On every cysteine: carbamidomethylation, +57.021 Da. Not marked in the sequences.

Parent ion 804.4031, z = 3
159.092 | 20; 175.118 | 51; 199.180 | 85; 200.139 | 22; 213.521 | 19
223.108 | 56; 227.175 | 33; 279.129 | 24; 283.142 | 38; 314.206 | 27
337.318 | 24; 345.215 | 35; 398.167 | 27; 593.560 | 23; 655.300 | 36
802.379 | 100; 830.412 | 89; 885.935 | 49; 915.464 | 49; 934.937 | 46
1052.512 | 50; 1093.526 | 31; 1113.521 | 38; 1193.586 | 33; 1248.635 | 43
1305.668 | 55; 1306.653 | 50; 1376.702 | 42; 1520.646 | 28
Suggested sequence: LLSYFQGPEAGPVHLFTTYDR
Assignment confidence: 0.99
Alternative assignments: none found
Chemical formula: C113H163N27O32
Calculated monoisotopic mass: 2410.1957 Da
Mass error: -3.4 ppm
Bonds covered: 11 of 20
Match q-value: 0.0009
What each peak is:
y1	175.118
a2	199.180
b2	227.175
b3	314.206
int SYF	398.167
y5	655.300
y6	802.379
y15^2	830.412
y16-NH3^2	885.935
y7	915.464
y8	1052.512
y10	1248.635
y11	1305.668
y12	1376.702

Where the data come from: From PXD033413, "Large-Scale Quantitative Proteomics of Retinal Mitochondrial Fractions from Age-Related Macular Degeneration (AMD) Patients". The sample comes from Homo sapiens. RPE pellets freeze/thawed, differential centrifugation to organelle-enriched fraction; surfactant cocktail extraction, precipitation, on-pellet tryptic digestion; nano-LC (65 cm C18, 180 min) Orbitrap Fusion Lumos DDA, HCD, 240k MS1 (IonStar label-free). Experimental condition: material: retinal pigment epithelium, organelle-enriched fraction; clinical group: early AMD (Minnesota Grading System stage 2). Protein cleavage by trypsin. Measurements were performed with Orbitrap Fusion Lumos as the instrument.